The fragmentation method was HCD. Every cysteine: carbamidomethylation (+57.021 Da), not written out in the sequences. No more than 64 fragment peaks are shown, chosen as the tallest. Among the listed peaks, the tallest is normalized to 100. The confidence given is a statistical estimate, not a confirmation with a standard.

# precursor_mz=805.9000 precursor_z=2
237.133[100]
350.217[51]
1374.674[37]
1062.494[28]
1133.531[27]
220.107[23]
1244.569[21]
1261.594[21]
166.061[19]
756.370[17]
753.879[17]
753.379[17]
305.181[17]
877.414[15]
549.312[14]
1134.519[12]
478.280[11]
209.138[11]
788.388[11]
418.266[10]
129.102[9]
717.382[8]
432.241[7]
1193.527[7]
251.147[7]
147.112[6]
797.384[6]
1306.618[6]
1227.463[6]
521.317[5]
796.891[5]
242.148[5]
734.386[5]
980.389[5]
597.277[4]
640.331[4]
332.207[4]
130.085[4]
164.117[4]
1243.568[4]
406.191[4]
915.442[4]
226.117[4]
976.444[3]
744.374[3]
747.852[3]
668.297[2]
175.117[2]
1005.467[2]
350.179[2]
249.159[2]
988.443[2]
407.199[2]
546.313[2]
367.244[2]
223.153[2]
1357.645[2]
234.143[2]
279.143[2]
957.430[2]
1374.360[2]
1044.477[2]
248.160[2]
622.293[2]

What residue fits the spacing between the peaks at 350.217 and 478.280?
The match is glutamine (Q): gap 128.063, residue mass 128.059.

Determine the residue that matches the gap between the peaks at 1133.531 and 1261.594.
The gap equals 128.063 and corresponds to glutamine (Q), which has a residue mass of 128.059.

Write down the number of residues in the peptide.
Residues: 15.

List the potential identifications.
VHIQAGQCGNQIGTK
Est. probability: 90%

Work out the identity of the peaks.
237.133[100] [b2]
350.217[51] [b3]
1374.674[37] [y13]
1062.494[28] [y10]
1133.531[27] [y11]
220.107[23] [none]
1244.569[21] [y12-17]
1261.594[21] [y12]
166.061[19] [none]
756.370[17] [y14^2+]
753.879[17] [none]
753.379[17] [none]
305.181[17] [y3]
877.414[15] [y8]
549.312[14] [b5]
1134.519[12] [none]
478.280[11] [b4]
209.138[11] [a2]
788.388[11] [none]
418.266[10] [y4]
129.102[9] [y1-18]
717.382[8] [y7]
432.241[7] [none]
1193.527[7] [b11]
251.147[7] [internal HI]
147.112[6] [y1]
797.384[6] [parent-17^2+]
1306.618[6] [b12]
1227.463[6] [none]
521.317[5] [a5]
796.891[5] [parent-18^2+]
242.148[5] [internal IQ]
734.386[5] [b7]
980.389[5] [none]
597.277[4] [b11^2+]
640.331[4] [none]
332.207[4] [b3-18]
130.085[4] [y1-17]
164.117[4] [none]
1243.568[4] [y12-18]
406.191[4] [none]
915.442[4] [none]
226.117[4] [none]
976.444[3] [none]
744.374[3] [none]
747.852[3] [y14-17^2+]
668.297[2] [none]
175.117[2] [none]
1005.467[2] [y9]
350.179[2] [none]
249.159[2] [none]
988.443[2] [y9-17]
407.199[2] [none]
546.313[2] [none]
367.244[2] [none]
223.153[2] [internal HI-28]
1357.645[2] [y13-17]
234.143[2] [none]
279.143[2] [none]
957.430[2] [none]
1374.360[2] [none]
1044.477[2] [y10-18]
248.160[2] [y2]
622.293[2] [y12-18^2+]

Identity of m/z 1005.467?
Peak at m/z 1005.467, assigned y9: the last 9 residues (QCGNQIGTK), charge 1+.

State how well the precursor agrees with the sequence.
The mass error is -8.7 ppm, as the calculated m/z is 805.9070.

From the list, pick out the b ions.
b2, b3, b4, b5, b7, b11 and b12.